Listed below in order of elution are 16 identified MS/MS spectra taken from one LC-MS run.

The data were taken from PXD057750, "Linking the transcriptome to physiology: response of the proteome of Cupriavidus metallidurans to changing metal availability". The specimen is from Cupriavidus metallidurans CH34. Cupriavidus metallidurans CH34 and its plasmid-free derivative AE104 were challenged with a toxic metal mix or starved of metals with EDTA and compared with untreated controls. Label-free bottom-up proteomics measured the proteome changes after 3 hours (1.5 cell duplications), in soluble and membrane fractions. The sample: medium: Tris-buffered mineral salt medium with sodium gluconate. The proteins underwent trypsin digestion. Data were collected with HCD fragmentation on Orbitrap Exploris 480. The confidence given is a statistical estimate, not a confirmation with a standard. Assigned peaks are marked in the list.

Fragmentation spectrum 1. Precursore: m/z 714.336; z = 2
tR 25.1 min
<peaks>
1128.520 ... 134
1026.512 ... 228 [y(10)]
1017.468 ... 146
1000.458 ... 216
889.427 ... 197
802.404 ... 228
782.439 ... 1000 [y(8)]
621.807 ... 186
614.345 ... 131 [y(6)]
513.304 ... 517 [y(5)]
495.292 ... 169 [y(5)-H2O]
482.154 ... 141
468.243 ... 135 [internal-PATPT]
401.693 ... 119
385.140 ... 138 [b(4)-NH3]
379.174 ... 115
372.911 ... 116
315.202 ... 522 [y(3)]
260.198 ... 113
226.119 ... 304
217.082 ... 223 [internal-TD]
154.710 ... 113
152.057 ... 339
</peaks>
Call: EGNTDEPATPTPAK (90%)
Modifications: none
Chemical formula: C59H94N16O25
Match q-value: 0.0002
Precursor neutral mass: 1426.657 Da

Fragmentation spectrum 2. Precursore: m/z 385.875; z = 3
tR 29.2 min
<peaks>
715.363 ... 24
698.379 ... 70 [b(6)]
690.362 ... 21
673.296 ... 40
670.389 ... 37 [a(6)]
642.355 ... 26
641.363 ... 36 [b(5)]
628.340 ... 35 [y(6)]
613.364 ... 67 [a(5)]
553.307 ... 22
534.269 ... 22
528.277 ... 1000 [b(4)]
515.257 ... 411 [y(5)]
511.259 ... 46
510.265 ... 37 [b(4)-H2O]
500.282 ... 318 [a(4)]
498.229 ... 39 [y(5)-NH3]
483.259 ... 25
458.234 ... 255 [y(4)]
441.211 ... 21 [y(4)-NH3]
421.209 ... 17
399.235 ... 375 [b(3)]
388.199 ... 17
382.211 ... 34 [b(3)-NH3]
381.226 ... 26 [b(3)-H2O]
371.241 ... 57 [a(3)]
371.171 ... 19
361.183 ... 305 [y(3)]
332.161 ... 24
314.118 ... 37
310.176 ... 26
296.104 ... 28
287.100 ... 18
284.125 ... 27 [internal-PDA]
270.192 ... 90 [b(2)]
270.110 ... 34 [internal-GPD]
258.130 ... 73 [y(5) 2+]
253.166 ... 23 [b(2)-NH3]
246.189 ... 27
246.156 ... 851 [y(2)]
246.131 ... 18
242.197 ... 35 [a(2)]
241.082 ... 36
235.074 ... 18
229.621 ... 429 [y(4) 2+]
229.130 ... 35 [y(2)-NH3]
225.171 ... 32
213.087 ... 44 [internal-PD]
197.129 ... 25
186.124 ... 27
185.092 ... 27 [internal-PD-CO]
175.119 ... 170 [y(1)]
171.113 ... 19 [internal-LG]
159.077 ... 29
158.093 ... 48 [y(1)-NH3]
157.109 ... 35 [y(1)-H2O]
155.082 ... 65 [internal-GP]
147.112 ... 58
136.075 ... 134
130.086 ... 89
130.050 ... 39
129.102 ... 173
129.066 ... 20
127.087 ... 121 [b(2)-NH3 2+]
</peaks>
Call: RIEELGPDAR (99%)
Modifications: none
Chemical formula: C48H82N16O17
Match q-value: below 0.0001
Precursor neutral mass: 1154.603 Da

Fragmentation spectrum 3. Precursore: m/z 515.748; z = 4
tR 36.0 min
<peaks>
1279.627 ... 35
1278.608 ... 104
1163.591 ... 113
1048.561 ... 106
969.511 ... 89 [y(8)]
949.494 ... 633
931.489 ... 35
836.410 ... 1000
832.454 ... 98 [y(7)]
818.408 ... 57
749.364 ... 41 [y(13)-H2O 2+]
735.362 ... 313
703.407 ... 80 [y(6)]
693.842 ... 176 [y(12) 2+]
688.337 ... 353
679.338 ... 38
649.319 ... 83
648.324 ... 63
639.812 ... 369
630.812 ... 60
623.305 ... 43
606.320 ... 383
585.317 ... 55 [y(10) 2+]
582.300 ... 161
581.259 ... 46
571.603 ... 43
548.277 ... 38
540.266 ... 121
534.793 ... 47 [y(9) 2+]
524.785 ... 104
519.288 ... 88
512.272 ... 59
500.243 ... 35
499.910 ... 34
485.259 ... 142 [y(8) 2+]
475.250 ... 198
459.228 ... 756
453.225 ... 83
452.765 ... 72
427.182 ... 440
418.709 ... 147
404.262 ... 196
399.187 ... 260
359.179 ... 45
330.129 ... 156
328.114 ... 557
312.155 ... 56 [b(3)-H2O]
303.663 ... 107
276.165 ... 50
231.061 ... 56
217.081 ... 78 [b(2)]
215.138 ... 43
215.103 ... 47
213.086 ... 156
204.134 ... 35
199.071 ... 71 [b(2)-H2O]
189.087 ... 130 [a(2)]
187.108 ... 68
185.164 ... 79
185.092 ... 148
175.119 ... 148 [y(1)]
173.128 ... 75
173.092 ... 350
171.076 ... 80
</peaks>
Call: ESLQSEGC(cam)TVHEADTLKR (90%)
Modifications: carbamidomethylation on C8
Chemical formula: C83H138N26O33S
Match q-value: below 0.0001
Precursor neutral mass: 2058.963 Da
Looks chimeric with: ATPDDVITESDKTR (3+), giving b(2) 173.092, y(2) 276.165, y(3) 404.262, y(4) 519.288, y(5) 606.320, y(6) 735.362, y(7) 836.410, y(8) 949.494, y(9) 1048.561, y(10) 1163.591, y(11) 1278.608

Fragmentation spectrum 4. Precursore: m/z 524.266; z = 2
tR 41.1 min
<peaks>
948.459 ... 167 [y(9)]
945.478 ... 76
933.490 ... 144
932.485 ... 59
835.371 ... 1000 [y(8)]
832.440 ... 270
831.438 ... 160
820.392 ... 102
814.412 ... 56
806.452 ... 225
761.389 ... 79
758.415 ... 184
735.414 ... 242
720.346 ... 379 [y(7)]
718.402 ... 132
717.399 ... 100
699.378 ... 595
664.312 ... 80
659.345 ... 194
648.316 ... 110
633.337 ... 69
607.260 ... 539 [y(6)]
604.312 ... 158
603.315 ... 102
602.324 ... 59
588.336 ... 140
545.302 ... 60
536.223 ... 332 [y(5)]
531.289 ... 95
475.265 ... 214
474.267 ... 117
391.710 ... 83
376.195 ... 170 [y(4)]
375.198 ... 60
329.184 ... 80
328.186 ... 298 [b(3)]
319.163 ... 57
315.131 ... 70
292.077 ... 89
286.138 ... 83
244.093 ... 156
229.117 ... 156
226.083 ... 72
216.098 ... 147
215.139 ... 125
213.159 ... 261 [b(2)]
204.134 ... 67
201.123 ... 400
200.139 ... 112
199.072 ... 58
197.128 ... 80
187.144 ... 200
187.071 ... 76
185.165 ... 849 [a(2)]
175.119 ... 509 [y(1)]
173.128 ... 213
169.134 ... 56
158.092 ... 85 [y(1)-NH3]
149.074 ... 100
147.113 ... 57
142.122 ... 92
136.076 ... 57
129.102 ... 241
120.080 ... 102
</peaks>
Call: VLDLAC(cam)GSGR (99%)
Modifications: carbamidomethylation on C6
Chemical formula: C42H74N14O15S
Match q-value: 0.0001
Precursor neutral mass: 1046.517 Da

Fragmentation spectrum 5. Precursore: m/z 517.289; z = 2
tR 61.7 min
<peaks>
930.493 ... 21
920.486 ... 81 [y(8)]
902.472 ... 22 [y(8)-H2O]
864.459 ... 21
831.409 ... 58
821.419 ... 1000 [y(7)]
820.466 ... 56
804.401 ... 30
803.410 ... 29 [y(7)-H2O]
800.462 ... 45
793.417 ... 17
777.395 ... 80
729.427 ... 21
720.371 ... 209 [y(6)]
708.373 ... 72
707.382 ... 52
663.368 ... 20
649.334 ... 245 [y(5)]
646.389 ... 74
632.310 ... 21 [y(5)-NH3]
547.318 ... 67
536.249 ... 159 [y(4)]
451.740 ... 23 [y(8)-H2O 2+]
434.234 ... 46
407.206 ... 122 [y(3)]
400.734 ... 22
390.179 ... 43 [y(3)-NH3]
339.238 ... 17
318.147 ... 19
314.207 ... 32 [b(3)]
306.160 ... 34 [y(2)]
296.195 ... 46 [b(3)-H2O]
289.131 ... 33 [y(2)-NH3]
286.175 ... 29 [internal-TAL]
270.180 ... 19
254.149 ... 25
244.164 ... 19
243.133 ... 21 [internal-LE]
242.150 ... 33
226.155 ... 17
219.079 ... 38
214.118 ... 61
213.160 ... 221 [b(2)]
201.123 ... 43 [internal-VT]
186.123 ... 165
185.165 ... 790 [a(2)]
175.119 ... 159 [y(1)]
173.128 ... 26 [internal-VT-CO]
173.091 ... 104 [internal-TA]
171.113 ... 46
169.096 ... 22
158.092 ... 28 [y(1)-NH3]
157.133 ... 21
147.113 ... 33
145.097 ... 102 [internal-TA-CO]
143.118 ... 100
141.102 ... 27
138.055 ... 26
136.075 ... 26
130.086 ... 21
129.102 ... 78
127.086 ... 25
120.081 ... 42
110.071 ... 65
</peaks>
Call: LVTALETMR (99%)
Modifications: none
Chemical formula: C44H80N12O14S
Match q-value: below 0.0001
Precursor neutral mass: 1032.563 Da

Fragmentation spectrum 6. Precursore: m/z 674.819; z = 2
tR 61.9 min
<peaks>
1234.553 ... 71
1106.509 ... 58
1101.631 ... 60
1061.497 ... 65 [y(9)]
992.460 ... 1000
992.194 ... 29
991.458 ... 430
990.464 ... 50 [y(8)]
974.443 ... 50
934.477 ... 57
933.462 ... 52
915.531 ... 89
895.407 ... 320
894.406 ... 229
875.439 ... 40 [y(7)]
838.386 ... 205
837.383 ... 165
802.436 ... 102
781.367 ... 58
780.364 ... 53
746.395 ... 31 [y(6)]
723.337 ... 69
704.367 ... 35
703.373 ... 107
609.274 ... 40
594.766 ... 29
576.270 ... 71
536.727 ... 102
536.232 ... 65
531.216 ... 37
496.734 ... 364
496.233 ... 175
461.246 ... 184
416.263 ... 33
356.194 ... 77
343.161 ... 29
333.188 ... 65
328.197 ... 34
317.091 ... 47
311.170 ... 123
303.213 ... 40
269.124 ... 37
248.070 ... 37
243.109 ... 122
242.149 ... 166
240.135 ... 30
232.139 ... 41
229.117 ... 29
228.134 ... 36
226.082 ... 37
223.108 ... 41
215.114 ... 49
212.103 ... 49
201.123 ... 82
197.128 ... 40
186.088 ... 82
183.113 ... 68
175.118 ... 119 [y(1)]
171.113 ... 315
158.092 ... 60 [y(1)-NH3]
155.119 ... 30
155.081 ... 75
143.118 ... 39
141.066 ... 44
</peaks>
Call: GVMADEC(cam)GQLLR (90%)
Modifications: carbamidomethylation on C7
Chemical formula: C54H93N17O19S2
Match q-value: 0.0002
Precursor neutral mass: 1347.623 Da

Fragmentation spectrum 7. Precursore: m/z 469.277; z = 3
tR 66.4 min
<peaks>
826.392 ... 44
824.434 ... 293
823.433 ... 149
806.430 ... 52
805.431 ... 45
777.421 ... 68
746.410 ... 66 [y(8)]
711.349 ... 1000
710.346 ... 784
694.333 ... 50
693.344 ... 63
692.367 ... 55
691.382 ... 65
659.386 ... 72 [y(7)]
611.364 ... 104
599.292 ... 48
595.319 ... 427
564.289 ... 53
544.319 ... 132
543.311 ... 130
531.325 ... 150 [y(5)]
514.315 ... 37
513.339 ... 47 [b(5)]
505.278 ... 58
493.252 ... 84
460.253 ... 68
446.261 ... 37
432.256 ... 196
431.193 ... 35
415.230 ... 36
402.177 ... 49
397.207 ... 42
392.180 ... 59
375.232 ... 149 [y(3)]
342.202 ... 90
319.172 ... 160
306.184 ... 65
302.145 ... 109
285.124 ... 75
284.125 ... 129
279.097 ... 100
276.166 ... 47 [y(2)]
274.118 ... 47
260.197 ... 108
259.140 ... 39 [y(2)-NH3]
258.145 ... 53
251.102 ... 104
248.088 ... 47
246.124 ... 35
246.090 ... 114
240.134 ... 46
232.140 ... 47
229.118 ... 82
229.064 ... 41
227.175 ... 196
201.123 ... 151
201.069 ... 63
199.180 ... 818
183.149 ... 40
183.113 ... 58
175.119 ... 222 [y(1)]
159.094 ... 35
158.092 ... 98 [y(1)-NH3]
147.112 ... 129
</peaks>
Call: KVATIFSGAGVVTR (85%)
Modifications: none
Chemical formula: C63H108N18O18
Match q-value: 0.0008
Precursor neutral mass: 1404.809 Da
Looks chimeric with: LLDYLSGR (2+), giving b(2) 227.175, y(2) 232.140, y(3) 319.172, b(3) 342.202, y(4) 432.256, y(5) 595.319, y(6) 710.346, y(7) 823.433

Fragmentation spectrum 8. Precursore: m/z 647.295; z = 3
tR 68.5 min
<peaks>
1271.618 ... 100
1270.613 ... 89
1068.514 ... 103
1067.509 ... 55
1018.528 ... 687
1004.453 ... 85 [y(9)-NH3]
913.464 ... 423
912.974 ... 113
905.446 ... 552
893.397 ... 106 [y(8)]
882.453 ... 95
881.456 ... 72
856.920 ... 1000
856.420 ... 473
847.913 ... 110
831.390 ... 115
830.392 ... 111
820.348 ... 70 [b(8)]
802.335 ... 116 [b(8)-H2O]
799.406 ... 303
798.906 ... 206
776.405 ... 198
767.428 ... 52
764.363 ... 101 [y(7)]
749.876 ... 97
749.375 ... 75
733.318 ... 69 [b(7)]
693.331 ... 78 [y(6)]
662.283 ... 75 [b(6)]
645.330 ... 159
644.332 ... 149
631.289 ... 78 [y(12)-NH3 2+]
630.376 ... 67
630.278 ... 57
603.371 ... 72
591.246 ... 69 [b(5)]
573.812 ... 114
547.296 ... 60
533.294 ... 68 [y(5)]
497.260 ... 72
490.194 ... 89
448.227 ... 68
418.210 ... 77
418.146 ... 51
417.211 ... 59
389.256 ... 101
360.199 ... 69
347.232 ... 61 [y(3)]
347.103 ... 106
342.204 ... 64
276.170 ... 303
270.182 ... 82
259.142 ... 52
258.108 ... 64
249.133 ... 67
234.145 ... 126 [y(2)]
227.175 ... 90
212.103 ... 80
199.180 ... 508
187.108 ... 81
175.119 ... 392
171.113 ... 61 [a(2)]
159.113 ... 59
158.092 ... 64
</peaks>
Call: TPNYDAASVQEAC(cam)DAISK (90%)
Modifications: carbamidomethylation on C13
Chemical formula: C80H126N22O32S
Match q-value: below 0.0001
Precursor neutral mass: 1938.863 Da
Looks chimeric with: IIDVARPNLDADFHGQR (3+), giving y(1) 175.119, b(2) 227.175, b(3) 342.204, y(3) 360.199, y(4) 497.260, y(5) 644.332, y(7) 830.392

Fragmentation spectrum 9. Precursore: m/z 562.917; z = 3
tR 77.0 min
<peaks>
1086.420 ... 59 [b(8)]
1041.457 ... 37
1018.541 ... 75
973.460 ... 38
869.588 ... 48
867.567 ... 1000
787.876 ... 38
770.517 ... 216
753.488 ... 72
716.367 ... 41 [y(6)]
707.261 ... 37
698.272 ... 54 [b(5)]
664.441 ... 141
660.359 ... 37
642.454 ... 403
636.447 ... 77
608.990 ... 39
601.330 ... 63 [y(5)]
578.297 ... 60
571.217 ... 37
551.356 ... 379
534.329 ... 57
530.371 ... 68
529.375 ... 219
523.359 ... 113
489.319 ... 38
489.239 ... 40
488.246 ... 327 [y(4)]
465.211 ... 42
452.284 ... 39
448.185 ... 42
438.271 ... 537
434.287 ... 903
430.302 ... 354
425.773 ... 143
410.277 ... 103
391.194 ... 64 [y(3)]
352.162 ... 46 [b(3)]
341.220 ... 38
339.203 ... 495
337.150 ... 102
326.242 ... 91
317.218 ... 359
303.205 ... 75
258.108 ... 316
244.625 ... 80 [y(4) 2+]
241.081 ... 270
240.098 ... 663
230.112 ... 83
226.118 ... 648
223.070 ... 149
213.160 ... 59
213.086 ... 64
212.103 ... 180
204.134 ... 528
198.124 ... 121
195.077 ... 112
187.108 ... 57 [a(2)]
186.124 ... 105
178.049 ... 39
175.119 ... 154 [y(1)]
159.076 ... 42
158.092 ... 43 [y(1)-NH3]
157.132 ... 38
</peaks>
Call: VDHWC(cam)LC(cam)DLPTDR (90%)
Modifications: carbamidomethylation on C5 and carbamidomethylation on C7
Chemical formula: C71H107N21O23S2
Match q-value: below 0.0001
Precursor neutral mass: 1685.729 Da
Looks chimeric with: EQPQLVILGK (2+), giving y(2) 204.134, b(2) 258.108, y(3) 317.218, y(4) 430.302, y(5) 529.375, y(6) 642.454, y(7) 770.517, y(8) 867.567

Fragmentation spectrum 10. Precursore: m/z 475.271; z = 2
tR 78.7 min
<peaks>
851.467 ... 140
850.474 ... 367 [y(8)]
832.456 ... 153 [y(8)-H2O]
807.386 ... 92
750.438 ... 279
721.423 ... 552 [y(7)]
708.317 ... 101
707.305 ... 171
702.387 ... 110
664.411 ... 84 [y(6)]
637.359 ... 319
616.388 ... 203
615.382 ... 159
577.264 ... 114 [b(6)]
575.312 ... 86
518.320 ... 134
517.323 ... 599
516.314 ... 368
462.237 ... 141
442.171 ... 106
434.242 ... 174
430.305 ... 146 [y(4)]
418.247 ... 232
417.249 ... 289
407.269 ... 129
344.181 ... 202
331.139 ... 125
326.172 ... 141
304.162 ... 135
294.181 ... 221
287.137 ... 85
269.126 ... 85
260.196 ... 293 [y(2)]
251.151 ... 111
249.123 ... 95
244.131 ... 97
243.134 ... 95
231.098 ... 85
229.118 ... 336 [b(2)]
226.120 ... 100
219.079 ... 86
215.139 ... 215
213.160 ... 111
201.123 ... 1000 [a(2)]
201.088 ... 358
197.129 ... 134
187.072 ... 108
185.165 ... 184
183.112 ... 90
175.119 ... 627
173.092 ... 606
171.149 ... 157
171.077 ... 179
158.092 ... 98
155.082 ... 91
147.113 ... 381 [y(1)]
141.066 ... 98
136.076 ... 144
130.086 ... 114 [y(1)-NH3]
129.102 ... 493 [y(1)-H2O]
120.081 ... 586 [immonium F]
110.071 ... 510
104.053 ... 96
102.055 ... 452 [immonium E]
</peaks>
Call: VEGFSGLLK (99%)
Modifications: none
Chemical formula: C44H72N10O13
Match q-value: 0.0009
Precursor neutral mass: 948.527 Da

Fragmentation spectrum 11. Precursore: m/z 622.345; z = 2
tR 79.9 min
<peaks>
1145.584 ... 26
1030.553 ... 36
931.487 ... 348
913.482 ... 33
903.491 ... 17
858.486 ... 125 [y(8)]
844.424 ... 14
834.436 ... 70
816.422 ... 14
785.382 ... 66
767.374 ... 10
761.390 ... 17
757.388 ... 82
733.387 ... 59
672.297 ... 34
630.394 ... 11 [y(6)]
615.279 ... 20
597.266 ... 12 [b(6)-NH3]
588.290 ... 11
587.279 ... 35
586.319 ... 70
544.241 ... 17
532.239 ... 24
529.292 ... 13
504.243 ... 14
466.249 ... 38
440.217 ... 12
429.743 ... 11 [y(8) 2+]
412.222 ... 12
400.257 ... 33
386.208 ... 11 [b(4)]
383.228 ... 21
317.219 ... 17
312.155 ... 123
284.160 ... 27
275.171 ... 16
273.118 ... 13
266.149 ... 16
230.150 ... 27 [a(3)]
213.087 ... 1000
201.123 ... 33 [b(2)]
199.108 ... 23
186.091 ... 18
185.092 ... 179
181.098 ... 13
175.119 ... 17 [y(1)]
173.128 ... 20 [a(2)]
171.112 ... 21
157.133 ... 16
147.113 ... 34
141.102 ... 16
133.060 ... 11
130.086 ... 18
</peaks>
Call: LSGQPMSALLAR (90%)
Modifications: none
Chemical formula: C53H94N16O16S
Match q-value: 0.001
Precursor neutral mass: 1242.675 Da

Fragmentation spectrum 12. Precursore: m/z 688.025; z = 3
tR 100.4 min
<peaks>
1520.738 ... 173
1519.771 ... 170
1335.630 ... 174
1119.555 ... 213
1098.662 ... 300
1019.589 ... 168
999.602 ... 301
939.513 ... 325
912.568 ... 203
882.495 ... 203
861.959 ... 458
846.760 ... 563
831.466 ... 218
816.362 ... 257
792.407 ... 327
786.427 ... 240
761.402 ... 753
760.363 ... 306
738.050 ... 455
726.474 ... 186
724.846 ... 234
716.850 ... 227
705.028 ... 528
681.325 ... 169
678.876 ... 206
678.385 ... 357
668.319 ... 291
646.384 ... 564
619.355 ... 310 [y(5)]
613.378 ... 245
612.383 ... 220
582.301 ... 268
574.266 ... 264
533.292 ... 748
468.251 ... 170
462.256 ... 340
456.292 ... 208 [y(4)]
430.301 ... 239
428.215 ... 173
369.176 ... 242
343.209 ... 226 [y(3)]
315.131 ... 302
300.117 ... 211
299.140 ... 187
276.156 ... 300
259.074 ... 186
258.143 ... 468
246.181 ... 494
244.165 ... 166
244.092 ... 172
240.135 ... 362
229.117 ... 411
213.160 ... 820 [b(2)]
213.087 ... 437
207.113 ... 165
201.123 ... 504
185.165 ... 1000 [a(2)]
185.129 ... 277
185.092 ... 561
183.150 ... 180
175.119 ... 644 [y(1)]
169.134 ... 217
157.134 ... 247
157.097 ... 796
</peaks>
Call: LVASGTGPAGMTASELYLPAR (90%)
Modifications: none
Chemical formula: C90H148N24O29S
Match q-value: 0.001
Precursor neutral mass: 2061.053 Da
Looks chimeric with: MKDQAIVC(cam)NIGHFDNEIDIASVEK (4+), giving y(2) 276.156, y(4) 462.256, y(5) 533.292, b(5) 574.266, y(7) 761.402

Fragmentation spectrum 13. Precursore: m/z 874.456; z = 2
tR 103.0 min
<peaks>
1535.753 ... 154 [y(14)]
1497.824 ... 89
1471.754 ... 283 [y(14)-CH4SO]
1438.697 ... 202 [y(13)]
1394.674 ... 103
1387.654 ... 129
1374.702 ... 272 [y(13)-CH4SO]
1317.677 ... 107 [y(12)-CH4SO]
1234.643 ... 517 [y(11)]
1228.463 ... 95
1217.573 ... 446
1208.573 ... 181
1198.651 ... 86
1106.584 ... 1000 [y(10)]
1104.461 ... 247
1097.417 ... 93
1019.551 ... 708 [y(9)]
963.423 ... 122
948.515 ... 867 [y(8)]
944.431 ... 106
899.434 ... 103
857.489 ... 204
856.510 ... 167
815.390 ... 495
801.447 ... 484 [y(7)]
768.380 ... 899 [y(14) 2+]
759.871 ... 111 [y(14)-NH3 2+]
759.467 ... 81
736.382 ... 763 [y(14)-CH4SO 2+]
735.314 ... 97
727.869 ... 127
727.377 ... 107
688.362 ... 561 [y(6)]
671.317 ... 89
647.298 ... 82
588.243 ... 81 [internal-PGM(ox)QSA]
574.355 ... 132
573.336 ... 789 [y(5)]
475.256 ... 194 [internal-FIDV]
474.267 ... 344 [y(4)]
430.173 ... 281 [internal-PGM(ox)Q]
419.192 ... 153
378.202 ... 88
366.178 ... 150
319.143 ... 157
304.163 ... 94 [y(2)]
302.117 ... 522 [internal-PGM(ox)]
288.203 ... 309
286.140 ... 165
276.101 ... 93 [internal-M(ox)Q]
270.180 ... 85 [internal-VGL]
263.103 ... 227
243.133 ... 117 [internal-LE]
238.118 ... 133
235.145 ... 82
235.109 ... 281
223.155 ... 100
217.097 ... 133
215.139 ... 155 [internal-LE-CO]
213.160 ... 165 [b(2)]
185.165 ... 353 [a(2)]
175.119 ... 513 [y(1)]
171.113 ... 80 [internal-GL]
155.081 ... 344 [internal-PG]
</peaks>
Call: VLPGM(ox)QSAFIDVGLER (99%)
Modifications: oxidation on M5
Chemical formula: C77H126N20O24S
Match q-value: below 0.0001
Precursor neutral mass: 1746.897 Da

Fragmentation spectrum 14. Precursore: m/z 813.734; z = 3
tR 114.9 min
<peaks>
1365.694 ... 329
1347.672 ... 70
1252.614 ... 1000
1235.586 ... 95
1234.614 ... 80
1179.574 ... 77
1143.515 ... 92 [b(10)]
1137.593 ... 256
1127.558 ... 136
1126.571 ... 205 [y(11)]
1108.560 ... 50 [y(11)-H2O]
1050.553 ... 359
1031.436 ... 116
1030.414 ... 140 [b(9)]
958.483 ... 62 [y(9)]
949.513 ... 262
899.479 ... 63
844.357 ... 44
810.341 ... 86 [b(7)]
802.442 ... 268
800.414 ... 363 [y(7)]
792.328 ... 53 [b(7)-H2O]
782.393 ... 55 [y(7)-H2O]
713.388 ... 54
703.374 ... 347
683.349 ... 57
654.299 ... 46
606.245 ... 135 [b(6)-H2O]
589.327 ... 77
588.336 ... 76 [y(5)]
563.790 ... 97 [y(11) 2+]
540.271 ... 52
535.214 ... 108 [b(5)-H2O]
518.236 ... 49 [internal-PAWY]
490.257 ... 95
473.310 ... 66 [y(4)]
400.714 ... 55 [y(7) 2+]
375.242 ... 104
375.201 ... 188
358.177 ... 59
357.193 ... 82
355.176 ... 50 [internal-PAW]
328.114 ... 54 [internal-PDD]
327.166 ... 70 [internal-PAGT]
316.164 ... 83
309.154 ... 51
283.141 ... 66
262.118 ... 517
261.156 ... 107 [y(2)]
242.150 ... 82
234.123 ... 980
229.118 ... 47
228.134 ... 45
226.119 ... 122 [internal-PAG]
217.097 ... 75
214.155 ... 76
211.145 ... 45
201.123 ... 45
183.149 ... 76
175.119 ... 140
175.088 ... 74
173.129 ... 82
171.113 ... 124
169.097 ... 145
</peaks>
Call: EPNDPAWYGLVAPAGTPDDVINK (90%)
Modifications: none
Chemical formula: C110H163N27O36
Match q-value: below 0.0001
Precursor neutral mass: 2438.180 Da

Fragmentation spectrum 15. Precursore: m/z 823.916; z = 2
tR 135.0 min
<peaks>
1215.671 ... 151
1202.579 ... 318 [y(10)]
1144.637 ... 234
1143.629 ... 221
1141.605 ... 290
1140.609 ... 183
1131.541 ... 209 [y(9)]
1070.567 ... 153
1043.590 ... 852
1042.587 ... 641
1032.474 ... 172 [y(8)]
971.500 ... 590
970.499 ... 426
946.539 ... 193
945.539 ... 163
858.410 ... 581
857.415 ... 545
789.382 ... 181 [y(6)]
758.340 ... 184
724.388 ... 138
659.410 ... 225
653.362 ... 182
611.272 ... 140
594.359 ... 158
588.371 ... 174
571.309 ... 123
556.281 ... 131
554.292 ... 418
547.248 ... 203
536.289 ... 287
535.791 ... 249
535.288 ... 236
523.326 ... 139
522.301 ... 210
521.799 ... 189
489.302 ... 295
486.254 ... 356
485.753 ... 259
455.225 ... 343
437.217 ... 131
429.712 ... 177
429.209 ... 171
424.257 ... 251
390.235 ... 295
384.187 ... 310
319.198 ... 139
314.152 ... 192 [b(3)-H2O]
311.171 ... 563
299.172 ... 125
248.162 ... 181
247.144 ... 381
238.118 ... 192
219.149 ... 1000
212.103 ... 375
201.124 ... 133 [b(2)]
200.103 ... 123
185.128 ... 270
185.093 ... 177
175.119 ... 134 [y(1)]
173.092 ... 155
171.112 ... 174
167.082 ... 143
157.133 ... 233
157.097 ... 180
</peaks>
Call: LSMIAVQDWLEGER (90%)
Modifications: none
Chemical formula: C72H115N19O23S
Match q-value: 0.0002
Precursor neutral mass: 1645.817 Da
Looks chimeric with: FVGDQPNVIVAIATPSAQAVVAATK (3+), giving b(2) 247.144, y(2) 248.162, y(3) 319.198, y(4) 390.235, y(5) 489.302, b(5) 547.248, y(6) 588.371, y(7) 659.410, b(8) 857.415, y(10) 945.539, b(9) 970.499, y(11) 1042.587, b(11) 1140.609, y(12) 1143.629

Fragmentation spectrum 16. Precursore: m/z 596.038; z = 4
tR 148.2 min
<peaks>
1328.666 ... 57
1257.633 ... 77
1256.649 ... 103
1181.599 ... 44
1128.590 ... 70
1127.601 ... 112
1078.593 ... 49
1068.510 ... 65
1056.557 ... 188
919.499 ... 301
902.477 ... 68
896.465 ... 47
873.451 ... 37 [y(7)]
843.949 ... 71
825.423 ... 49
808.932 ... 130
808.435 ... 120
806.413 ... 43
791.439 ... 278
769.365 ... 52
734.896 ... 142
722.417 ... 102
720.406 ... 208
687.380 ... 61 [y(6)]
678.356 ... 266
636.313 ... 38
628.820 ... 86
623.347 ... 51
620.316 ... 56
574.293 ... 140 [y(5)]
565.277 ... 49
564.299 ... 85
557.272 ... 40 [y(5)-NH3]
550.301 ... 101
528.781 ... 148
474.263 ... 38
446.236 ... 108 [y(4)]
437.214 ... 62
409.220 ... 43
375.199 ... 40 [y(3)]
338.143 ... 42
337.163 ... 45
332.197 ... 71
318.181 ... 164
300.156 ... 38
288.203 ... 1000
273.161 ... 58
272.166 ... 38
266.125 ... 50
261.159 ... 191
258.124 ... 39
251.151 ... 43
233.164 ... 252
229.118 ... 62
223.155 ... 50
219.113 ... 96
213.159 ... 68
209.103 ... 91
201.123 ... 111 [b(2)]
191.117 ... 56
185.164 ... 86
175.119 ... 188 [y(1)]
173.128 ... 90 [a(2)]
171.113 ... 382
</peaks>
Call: TVAWIGDANNMAYTWIQAAER (90%)
Modifications: none
Chemical formula: C106H157N29O32S
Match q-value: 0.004
Precursor neutral mass: 2380.123 Da